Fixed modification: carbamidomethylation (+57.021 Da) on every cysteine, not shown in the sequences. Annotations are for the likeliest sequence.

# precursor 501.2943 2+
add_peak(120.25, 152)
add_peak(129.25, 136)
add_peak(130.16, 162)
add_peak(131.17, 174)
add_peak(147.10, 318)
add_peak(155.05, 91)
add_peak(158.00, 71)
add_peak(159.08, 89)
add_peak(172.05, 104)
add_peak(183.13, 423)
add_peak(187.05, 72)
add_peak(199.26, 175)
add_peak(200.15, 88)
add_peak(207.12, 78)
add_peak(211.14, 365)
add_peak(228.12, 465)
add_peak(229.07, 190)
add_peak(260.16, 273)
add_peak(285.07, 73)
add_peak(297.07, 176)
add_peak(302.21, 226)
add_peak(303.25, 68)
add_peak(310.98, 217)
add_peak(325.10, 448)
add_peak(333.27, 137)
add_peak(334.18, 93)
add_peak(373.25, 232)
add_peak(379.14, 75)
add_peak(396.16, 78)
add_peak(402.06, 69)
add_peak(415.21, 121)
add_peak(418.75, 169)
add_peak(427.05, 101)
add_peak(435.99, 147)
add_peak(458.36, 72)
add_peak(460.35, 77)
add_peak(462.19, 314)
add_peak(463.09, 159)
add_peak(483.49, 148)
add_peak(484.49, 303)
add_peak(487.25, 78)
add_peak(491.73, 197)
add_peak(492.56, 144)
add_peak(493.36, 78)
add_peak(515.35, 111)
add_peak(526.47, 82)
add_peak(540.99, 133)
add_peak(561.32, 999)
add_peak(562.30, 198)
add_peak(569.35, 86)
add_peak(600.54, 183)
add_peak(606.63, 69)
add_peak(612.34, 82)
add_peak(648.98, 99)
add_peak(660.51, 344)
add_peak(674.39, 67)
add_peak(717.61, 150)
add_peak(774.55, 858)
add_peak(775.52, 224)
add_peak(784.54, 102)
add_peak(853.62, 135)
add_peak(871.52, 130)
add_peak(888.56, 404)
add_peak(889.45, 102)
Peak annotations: 147.10 [y1]; 260.16 [y2]; 373.25 [y3]; 561.32 [y5]; 660.51 [y6]; 774.55 [y8]; 888.56 [y9]; 228.12 [b2]; 285.07 [b3]; 487.25 [y4-NH3]; 211.14 [b2-NH3]; 325.10 [b4-NH3]; 612.34 [b7-NH3]; 562.30 [y5 iso1]; 775.52 [y8 iso1]; 889.45 [y9 iso1]
Candidate peptides:
#1 LNGGVGMLLK (prob. 0.99)
Calculated monoisotopic mass: 1000.5739 Da | Mass error: +0.1 ppm | Explained intensity: 46% | Bonds covered: 8 of 9

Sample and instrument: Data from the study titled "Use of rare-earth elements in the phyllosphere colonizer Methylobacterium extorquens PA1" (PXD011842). The analysed material came from Methylorubrum extorquens PA1. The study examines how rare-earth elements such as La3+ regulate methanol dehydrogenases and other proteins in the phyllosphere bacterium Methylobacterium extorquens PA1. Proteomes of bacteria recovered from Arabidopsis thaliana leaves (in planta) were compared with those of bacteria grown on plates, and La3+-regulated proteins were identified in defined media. Experimental condition: strain: PA1; material: bacterial cells; setting: in planta (Arabidopsis thaliana phyllosphere). The digest was prepared with trypsin. Setup: Orbitrap Fusion, HCD. Fragment m/z values are accurate only to about 0.5.